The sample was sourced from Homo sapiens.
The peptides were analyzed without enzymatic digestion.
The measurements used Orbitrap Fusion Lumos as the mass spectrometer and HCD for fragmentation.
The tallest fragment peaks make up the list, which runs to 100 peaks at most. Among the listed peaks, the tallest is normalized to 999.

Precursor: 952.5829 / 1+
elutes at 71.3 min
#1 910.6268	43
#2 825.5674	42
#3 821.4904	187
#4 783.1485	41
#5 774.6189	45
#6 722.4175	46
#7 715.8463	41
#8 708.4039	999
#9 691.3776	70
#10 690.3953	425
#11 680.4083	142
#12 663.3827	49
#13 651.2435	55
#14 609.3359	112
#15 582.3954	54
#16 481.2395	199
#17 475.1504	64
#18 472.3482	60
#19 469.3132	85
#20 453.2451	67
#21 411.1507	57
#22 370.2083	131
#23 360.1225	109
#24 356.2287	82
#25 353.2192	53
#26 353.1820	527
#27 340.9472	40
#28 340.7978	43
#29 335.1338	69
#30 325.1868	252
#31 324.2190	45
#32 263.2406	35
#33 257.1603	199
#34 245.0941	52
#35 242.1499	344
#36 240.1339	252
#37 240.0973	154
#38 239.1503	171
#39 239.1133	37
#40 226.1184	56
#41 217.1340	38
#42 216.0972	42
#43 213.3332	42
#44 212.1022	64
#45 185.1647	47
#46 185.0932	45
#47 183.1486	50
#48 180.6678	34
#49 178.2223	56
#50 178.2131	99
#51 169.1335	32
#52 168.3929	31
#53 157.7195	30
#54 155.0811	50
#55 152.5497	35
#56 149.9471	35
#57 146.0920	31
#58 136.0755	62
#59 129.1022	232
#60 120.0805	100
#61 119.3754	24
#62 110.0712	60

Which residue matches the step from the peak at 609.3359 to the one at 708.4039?
The gap equals 99.0680 and corresponds to valine (V), which has a residue mass of 99.0684.

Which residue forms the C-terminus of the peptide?
Leucine or isoleucine, L/I.

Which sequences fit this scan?
(-17.03)-QQIQKVIL
Probability correct: 99%
Alternatives: none

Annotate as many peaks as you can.
- 472.3482: y4
- 240.0973: b2
- 353.1820: b3
- 481.2395: b4
- 609.3359: b5
- 708.4039: b6
- 821.4904: b7
- 690.3953: b6-H2O
- 691.3776: b6-NH3
- 212.1022: a2
- 325.1868: a3
- 453.2451: a4
- 680.4083: a6
- 242.1499: int(QI)
- 257.1603: int(QK)
- 356.2287: int(QKV)
- 370.2083: int(QIQ)
- 469.3132: int(IQKV)

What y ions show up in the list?
y4.

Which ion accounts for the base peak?
m/z 708.4039 is due to b6, that is, the first 6 residues (QQIQKV), charge 1+.

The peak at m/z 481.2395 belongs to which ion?
m/z: 481.2395 | Ion: b4 | Description: the first 4 residues (QQIQ), charge 1+